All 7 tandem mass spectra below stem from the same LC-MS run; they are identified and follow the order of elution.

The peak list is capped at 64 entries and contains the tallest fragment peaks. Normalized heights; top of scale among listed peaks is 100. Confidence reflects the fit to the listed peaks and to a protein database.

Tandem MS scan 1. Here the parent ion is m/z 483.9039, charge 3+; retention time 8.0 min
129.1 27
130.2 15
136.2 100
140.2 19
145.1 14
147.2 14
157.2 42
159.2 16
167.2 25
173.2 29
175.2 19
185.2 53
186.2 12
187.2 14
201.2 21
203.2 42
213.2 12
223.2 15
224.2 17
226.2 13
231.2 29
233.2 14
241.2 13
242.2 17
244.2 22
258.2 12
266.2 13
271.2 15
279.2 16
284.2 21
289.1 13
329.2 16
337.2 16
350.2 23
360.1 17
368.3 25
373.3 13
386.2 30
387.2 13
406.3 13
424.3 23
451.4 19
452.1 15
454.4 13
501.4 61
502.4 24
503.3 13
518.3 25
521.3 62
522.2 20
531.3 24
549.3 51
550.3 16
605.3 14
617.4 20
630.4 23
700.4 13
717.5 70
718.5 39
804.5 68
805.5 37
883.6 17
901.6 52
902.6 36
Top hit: PSGSGYPSSETRPK (confidence 99%)
PTMs: none
Mass error: +0.2 ppm
Share of listed intensity explained: 55%
Bond coverage: 11 of 13
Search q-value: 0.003
Cleavage: one end was not made by the enzyme
Annotation: 129.1 y1-H2O, 136.2 imm. Y, 147.2 y1, 157.2 a2, 185.2 b2, 224.2 b3-H2O, 242.2 b3, 244.2 y2, 329.2 b4, 368.3 b5-H2O, 386.2 b5, 451.4 y8^2+, 501.4 y4, 502.4 y4 M+1, 531.3 b6-H2O, 549.3 b6, 550.3 b6 M+1, 630.4 y5, 700.4 y6-NH3, 717.5 y6, 718.5 y6 M+1, 804.5 y7, 805.5 y7 M+1, 901.6 y8, 902.6 y8 M+1

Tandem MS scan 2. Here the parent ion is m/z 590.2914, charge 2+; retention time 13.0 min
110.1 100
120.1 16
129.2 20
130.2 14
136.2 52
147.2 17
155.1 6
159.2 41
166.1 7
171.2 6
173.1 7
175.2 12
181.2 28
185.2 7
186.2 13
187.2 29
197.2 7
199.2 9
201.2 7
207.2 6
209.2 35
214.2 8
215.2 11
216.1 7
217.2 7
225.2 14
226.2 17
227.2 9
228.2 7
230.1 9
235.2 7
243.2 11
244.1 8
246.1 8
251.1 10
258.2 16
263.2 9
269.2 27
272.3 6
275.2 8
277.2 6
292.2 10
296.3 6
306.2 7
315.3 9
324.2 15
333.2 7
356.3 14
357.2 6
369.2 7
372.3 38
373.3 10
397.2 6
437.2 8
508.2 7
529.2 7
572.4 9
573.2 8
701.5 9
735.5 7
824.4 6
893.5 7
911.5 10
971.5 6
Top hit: HADLSQTASHL (confidence 98%)
PTMs: none
Mass error: +0.2 ppm
Share of listed intensity explained: 26%
Bond coverage: 5 of 10
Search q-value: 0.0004
Cleavage: one end was not made by the enzyme
Annotation: 181.2 a2, 209.2 b2, 251.1 y2-H2O, 269.2 y2, 296.3 a3, 306.2 b3-H2O, 324.2 b3, 356.3 y3, 372.3 y7^2+, 437.2 b4, 735.5 b7-H2O, 824.4 b8, 893.5 b9-H2O, 911.5 b9, 971.5 y9

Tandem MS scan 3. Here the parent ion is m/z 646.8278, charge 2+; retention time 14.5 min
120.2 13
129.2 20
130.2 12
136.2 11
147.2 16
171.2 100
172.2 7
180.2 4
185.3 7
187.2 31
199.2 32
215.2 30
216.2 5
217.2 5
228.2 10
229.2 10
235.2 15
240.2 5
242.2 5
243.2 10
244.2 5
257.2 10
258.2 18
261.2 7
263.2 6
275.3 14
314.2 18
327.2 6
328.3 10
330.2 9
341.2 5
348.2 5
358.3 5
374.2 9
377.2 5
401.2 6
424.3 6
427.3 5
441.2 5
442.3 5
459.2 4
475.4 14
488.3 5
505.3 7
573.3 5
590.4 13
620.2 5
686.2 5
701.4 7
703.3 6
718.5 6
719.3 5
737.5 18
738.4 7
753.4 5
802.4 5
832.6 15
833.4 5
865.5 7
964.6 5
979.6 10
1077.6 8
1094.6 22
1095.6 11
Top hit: VVDFNQDTVQK (confidence 99%)
PTMs: none
Mass error: +0.2 ppm
Share of listed intensity explained: 52%
Bond coverage: 9 of 10
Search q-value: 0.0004
Cleavage: one end was not made by the enzyme
Annotation: 120.2 imm. F, 129.2 y1-H2O, 147.2 y1, 171.2 a2, 199.2 b2, 257.2 y2-H2O, 258.2 y2-NH3, 275.3 y2, 314.2 b3, 374.2 y3, 475.4 y4, 573.3 y5-NH3, 590.4 y5, 701.4 y6-NH3, 718.5 y6, 832.6 y7, 833.4 y7 M+1, 979.6 y8, 1077.6 y9-NH3, 1094.6 y9, 1095.6 y9 M+1

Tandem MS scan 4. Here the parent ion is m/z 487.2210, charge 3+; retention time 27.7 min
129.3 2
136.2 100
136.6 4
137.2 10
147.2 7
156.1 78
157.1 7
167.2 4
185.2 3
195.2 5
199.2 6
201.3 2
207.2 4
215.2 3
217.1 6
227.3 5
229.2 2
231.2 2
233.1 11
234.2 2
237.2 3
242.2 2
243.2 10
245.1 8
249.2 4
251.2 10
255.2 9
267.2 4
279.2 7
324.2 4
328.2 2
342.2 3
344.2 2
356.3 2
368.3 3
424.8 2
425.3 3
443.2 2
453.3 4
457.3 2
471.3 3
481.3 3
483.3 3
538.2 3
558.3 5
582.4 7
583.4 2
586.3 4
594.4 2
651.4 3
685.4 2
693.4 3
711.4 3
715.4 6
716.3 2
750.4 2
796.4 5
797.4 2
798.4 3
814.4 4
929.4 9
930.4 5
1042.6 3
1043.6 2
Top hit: YDEFGHEVDLVH (confidence 99%)
PTMs: none
Mass error: -0.3 ppm
Share of listed intensity explained: 56%
Bond coverage: 9 of 11
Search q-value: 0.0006
Cleavage: one end was not made by the enzyme
Annotation: 136.2 imm. Y, 156.1 y1, 233.1 y4-H2O^2+, 237.2 y2-H2O, 251.2 a2, 255.2 y2, 279.2 b2, 356.3 y6^2+, 368.3 y3, 424.8 y7^2+, 453.3 y8^2+, 483.3 y4, 582.4 y5, 583.4 y5 M+1, 711.4 y6

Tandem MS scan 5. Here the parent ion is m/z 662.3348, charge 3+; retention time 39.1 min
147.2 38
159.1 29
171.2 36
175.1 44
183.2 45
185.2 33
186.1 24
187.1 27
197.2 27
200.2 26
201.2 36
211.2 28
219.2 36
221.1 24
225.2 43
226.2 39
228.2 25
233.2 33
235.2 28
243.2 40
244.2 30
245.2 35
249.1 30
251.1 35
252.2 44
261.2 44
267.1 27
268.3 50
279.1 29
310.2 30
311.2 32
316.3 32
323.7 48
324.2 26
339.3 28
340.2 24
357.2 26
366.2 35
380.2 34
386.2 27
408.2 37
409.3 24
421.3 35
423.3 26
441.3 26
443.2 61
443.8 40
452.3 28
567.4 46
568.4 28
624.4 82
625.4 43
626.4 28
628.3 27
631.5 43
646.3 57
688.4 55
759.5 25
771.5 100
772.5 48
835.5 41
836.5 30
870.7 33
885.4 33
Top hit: HEHNQIGSFVFGPIVM[+15.9949]R as its M+1 isotope (confidence 99%)
PTMs: oxidation on M16
Share of listed intensity explained: 24%
Bond coverage: 9 of 16
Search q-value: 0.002
Annotation: 175.1 y1, 211.2 y3^2+, 249.1 b2-H2O, 267.1 b2, 323.7 b5^2+, 380.2 b6^2+, 386.2 b3-H2O, 421.3 y3, 452.3 b8^2+, 628.3 b5-H2O, 631.5 y5, 646.3 b5, 688.4 y6, 759.5 b6, 835.5 y7

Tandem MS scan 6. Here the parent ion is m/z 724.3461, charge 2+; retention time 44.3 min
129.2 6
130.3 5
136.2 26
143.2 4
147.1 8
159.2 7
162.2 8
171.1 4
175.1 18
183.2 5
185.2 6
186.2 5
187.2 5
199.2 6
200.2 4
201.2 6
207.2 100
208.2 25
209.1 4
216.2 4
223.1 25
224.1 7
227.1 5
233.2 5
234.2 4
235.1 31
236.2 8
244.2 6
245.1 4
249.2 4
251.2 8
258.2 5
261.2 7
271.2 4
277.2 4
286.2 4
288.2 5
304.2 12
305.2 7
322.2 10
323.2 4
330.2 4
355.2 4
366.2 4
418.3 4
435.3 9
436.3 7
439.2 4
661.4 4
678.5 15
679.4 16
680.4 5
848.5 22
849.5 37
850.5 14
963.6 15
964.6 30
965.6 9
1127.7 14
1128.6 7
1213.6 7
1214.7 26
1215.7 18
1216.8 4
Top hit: SFSYDGINEFLR (confidence 99%)
PTMs: none
Mass error: -0.2 ppm
Share of listed intensity explained: 40%
Bond coverage: 8 of 11
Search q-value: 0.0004
Cleavage: one end was not made by the enzyme
Annotation: 136.2 imm. Y, 175.1 y1, 207.2 a2, 235.1 b2, 271.2 y2-NH3, 288.2 y2, 304.2 b3-H2O, 322.2 b3, 418.3 y3-NH3, 435.3 y3, 661.4 y5-NH3, 678.5 y5, 848.5 y7, 963.6 y8, 1213.6 y10

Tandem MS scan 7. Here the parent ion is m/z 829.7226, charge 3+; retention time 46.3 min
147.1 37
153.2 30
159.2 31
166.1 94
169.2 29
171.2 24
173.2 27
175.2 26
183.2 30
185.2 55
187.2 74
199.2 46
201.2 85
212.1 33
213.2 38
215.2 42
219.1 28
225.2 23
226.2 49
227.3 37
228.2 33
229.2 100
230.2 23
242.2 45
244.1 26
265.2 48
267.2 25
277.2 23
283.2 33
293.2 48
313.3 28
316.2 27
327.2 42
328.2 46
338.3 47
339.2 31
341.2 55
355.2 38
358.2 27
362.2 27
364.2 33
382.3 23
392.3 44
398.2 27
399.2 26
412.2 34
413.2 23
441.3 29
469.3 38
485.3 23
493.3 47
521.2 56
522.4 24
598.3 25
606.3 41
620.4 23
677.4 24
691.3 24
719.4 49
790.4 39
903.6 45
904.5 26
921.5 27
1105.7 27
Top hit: APNDAHIALTTGPQEGEPMYEVF (confidence 99%)
PTMs: none
Mass error: +1.4 ppm
Share of listed intensity explained: 22%
Bond coverage: 11 of 22
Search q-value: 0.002
Cleavage: one end was not made by the enzyme
Annotation: 166.1 y1, 169.2 b2, 265.2 y2, 283.2 b3, 398.2 b4, 441.3 a5, 469.3 b5, 606.3 b6, 719.4 b7, 790.4 b8, 903.6 b9, 904.5 b9 M+1, 1105.7 b11

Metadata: Organism of origin: Apis mellifera. Conditions of this sample: material: hemocytes; extract: cell-surface tryptic shaving peptides. Enzymatic digestion was performed using trypsin. Acquired on Orbitrap Exploris 240 with HCD. Fragments were measured at unit resolution, so match them within 0.5 m/z.